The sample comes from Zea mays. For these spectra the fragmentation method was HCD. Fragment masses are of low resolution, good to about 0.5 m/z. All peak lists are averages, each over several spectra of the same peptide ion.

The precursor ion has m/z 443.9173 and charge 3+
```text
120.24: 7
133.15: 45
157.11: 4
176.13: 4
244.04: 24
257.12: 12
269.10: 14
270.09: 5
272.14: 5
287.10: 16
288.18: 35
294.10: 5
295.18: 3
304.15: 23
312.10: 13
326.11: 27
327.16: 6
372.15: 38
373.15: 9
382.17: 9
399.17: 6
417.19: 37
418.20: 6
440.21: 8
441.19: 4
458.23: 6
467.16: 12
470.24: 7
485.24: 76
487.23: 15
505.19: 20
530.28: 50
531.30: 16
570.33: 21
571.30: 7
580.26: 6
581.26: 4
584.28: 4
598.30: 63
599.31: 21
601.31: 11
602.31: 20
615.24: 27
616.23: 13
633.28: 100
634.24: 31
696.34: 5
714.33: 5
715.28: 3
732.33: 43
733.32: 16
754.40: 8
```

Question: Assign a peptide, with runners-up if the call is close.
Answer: KGADILVESLER
Reliability: firm
Lower-ranked matches: none

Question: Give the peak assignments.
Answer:
- y2, 304.15
- y3, 417.19
- y5, 633.28
- y6, 732.33
- y11++, 601.31
- b3, 257.12
- b4, 372.15
- b5, 485.24
- b6, 598.30
- y1-H2O, 157.11
- y2-NH3, 287.10
- y3-H2O, 399.17
- y4-NH3, 487.23
- y5-H2O, 615.24
- y6-H2O, 714.33
- b5-H2O, 467.16
- b6-H2O, 580.26
- b4 M+1, 373.15
- y3 M+1, 418.20
- b6 M+1, 599.31
- y5 M+1, 634.24
- y6 M+1, 733.32

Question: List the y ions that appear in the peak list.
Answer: y2, y3, y5, y6 and y11.